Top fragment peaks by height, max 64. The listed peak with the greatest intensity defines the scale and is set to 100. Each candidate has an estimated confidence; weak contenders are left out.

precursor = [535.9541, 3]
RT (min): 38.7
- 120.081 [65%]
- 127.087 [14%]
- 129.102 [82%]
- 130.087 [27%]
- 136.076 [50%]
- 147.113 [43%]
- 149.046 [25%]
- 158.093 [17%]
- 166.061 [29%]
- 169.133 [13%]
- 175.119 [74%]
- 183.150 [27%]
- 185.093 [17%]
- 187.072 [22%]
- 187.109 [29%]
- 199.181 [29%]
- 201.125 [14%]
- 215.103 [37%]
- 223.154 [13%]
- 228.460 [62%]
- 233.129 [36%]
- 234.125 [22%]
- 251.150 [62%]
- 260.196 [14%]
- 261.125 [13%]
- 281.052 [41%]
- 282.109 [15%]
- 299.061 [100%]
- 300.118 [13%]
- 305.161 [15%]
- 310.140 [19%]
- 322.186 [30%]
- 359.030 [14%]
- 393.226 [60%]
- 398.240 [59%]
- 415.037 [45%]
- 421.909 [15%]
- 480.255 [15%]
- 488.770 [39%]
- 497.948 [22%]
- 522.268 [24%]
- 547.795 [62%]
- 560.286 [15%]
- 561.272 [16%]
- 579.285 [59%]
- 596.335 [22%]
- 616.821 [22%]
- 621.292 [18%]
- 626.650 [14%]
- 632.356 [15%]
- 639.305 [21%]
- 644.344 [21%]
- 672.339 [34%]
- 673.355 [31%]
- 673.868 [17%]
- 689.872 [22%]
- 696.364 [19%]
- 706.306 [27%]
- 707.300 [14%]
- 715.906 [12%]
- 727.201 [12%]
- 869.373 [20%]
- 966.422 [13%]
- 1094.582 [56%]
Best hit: VDSPLPSDKAPTPPGK
Certainty: strong
Molecular formula: C71H116N18O24
Monoisotopic mass: 1604.8410 Da
Explained intensity: 22%
Backbone bonds with an ion: 5 of 15
Protein match: Transmembrane protein 115 (TMEM115, Q12893)
Position in protein: 318-333
Taxon: Homo sapiens
Order not shown by the fragments: V1-D2, S3-L5, P6-A10, P11-T12, P13-G15
Peak annotations: 129.10 is y1-H2O+; 130.09 is y1-NH3+; 147.11 is y1+; 187.11 is a2+; 215.10 is b2+; 398.24 is y4+; 547.80 is y11++; 596.34 is y6+; 1094.58 is y11+

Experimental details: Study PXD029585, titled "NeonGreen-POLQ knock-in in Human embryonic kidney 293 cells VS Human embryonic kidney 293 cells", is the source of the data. The origin of the sample is Homo sapiens. Proteins were subjected to digestion with trypsin. Acquisition details: instrument Orbitrap Exploris 480, fragmentation HCD.